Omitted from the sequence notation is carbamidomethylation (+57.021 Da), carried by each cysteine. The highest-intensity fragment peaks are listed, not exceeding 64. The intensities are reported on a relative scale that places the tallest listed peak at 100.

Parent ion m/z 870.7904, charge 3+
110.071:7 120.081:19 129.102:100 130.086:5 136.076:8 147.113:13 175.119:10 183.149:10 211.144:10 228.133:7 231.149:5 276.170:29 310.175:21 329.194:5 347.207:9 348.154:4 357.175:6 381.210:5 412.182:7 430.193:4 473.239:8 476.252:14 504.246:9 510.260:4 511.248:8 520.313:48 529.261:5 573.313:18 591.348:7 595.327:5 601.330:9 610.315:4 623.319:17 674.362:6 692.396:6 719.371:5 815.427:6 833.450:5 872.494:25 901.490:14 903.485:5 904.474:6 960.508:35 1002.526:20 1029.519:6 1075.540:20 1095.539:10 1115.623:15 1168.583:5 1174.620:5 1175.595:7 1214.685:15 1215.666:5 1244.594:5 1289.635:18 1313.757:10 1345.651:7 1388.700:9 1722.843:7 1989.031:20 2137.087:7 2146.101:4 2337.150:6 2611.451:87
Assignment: FKAEFPIFDKVDVNGPNTAPIYK, probability 0.99
Formula: C124H184N28O34
Precursor error: -1.4 ppm
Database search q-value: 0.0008
Source protein: Glutathione peroxidase (LOC100823240, I1H099)
Protein's organism: Brachypodium distachyon
Precursor neutral mass: 2609.349 Da
Residues the ladder does not order: F1-K2, P6-I7, F8-D9, K10-D12, V13-N14, P16-N17, P20-I21
Interpreted peaks: 120.081 imm. F | 129.102 y1-H2O | 130.086 y1-NH3 | 136.076 imm. Y | 147.113 y1 | 276.170 b2 | 310.175 y2 | 329.194 b3-H2O | 347.207 b3 | 348.154 internal-AEF | 473.239 internal-PIFD | 476.252 b4 | 520.313 y4 | 529.261 y10-NH3^2 | 591.348 y5 | 595.327 a5 | 601.330 internal-PIFDK | 623.319 b5 | 692.396 y6 | 719.371 b12^2 | 833.450 b7 | 903.485 y8 | 960.508 y9 | 1095.539 b9

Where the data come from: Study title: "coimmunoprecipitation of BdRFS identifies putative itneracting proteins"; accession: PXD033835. The biological source of the sample is Brachypodium distachyon. Sample details: material: leaf; health: healthy; extract: co-immunoprecipitation eluate, in-gel trypsin digest. The proteins underwent trypsin digestion. The measurements were made on Q Exactive HF. Where isotope peaks gave a fragment's charge, it was converted to its singly charged m/z.